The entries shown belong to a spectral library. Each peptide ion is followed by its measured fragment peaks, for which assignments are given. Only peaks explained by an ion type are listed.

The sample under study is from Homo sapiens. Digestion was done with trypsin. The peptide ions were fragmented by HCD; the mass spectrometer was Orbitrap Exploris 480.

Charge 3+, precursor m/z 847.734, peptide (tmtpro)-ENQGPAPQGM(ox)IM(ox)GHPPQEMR
• '110.071','30' imm H
• '169.097','3' int PA
• '175.119','19' y1
• '198.124','7' int PQ-CO
• '226.119','21' int PQ
• '283.140','17' int QGP
• '305.214','8' tag ion
• '306.160','20' y2
• '355.162','5' int PQE
• '379.187','6' y6 2+
• '430.176','8' int PQGM(ox)
• '434.257','15' b1
• '435.202','3' y3
• '548.300','15' b2
• '583.254','5' int PPQEM
• '648.361','5' a3
• '660.313','19' y5
• '676.359','15' b3
• '715.370','3' b4-H2O
• '716.355','4' b4-NH3
• '733.380','38' b4
• '740.339','15' y6-NH3
• '757.366','100' y6
• '830.433','6' b5
• '873.476','16' a6
• '884.446','5' b6-NH3
• '894.427','6' y7
• '901.469','42' b6
• '951.446','15' y8
• '1034.484','13' y9-CH4SO
• '1098.490','4' y9
• '1147.565','5' y10-CH4SO
Conf.: almost certain, 99%

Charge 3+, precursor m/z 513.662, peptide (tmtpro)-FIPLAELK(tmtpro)
• '120.081','33' imm F
• '282.182','5' int PLA
• '305.215','16' tag ion
• '424.289','9' a1
• '451.320','55' y1
• '452.283','53' b1
• '537.371','6' a2
• '564.403','21' y2
• '565.367','100' b2
• '764.482','5' y4
• '775.504','10' b4
Conf.: highly likely, 95%